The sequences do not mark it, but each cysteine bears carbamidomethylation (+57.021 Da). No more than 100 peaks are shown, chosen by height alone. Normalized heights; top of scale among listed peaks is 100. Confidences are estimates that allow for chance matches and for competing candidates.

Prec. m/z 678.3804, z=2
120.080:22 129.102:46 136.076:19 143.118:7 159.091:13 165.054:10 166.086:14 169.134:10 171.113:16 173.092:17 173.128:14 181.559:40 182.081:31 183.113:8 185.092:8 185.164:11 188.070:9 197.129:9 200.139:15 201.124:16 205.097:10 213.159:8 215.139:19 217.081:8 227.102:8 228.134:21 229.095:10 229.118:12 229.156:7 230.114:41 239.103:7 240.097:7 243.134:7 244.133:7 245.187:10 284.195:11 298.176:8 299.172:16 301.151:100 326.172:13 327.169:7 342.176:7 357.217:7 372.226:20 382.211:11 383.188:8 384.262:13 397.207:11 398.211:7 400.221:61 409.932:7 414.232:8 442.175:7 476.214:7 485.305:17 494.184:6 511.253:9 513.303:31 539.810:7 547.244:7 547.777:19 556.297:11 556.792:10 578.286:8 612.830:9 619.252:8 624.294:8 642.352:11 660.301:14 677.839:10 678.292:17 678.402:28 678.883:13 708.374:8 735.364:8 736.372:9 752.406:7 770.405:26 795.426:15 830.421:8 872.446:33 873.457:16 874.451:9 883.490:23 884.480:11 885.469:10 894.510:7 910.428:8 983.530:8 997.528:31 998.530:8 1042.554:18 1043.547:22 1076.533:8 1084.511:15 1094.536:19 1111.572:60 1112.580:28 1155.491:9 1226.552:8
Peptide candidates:
1. KIDGVEQLNNIL, probability 99%
Mods: none | Elemental formula: C59H102N16O20 | Calculated mass: 1354.7456 Da | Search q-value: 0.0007 | Source protein: Vesicle-fusing ATPase (NSF, P46459) | Protein's organism: Homo sapiens | Precursor neutral mass: 1354.746 Da | Cleavage: one end was not made by the enzyme | Residues the ladder does not order: K1-D3
Assigned peaks:
* 245.187 = y_2
* 342.176 = int(LNN)
* 357.217 = b_3
* 397.207 = b_4-NH3
* 414.232 = b_4
* 485.305 = a_5
* 513.303 = b_5
* 547.777 = b_10-NH3++
* 556.297 = b_10++
* 612.830 = b_11++
* 642.352 = b_6
* 752.406 = b_7-H2O
* 770.405 = b_7
* 883.490 = b_8
* 997.528 = b_9
* 998.530 = b_9 isotope
* 1094.536 = b_10-NH3
* 1111.572 = b_10
* 1112.580 = b_10 isotope

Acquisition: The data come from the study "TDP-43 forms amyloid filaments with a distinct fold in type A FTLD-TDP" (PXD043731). In terms of species, the sample is from Homo sapiens. Digestion: chymotrypsin. The instrument was Orbitrap Eclipse, and the fragmentation method was HCD.